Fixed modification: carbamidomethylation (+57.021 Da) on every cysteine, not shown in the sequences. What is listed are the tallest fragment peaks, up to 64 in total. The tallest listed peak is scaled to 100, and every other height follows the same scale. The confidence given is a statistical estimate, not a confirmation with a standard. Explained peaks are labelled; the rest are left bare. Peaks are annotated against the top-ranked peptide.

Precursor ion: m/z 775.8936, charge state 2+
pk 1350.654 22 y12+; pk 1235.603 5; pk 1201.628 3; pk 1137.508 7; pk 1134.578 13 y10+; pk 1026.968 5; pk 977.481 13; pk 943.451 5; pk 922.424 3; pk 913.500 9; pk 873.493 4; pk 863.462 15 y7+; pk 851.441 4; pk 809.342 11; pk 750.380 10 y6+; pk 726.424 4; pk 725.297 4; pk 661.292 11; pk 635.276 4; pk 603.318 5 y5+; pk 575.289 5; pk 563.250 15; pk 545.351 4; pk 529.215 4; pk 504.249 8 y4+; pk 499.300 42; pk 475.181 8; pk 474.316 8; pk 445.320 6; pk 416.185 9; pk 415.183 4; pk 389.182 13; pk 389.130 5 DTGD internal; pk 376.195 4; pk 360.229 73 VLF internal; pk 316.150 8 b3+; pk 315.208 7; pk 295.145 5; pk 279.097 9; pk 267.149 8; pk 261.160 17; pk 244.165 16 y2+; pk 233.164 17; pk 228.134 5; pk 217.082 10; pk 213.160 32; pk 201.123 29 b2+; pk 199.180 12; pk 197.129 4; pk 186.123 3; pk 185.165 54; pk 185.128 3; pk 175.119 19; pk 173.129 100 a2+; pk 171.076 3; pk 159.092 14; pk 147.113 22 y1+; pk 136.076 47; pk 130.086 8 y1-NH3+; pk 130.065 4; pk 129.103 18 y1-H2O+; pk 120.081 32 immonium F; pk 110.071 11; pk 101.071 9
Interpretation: TVDTGDVLFVMEPK - 99%
Mods: none | Matched intensity: 43% | Bond coverage: 9 of 13 | Residues whose order the peaks leave open: T1-V2, G5-V7, M11-E12

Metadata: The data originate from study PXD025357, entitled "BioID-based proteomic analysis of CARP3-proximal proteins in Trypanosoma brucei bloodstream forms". Origin (species): Trypanosoma brucei. The sample: material: cells; time: bloodstream form. Proteolysis: trypsin. Spectrometer: Q Exactive. The software merged each recognised isotope cluster into one peak at charge 1.